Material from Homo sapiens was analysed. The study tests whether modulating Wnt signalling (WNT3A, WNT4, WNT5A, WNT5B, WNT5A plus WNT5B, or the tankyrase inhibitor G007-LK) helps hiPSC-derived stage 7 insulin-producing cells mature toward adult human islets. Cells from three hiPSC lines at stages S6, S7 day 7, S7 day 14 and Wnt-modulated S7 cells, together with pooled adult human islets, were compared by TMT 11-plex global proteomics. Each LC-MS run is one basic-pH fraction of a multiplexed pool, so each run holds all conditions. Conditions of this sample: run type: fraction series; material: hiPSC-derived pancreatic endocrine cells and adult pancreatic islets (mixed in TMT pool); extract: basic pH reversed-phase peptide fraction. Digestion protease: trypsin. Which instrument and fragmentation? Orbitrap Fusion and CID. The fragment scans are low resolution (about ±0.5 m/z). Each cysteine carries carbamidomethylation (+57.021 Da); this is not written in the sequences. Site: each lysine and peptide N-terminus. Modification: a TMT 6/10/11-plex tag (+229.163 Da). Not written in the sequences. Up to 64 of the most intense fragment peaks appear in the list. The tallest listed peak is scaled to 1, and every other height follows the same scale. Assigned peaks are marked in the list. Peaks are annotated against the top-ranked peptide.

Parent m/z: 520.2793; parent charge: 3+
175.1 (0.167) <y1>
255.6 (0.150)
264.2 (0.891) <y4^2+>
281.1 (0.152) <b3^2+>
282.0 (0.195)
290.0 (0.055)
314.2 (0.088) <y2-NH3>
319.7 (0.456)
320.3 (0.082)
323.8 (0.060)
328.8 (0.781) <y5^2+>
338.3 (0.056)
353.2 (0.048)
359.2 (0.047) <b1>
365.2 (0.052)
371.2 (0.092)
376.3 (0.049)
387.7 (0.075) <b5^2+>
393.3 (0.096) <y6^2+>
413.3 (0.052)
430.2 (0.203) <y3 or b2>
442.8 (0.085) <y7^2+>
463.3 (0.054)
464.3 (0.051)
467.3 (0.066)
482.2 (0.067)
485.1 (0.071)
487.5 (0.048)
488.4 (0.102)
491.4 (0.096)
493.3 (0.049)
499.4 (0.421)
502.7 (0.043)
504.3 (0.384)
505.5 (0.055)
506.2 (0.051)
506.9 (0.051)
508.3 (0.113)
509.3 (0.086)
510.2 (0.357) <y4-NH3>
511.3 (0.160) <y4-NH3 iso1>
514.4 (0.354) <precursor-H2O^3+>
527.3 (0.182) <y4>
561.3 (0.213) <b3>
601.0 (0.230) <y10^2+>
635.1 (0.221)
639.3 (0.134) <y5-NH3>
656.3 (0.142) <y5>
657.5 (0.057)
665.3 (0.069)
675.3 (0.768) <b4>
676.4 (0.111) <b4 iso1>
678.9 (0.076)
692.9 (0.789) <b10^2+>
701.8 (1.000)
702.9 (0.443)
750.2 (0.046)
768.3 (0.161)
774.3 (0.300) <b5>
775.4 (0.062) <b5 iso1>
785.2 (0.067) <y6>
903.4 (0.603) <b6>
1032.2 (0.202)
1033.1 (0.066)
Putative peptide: EAMNVEEPVRR - 0.99
Mass error: +1.6 ppm | Explained intensity: 56% | Bonds covered: 7 of 10 | Protein match: Tyrosine-protein phosphatase non-receptor type 13 (PTPN13, Q12923) | Residues: 393-403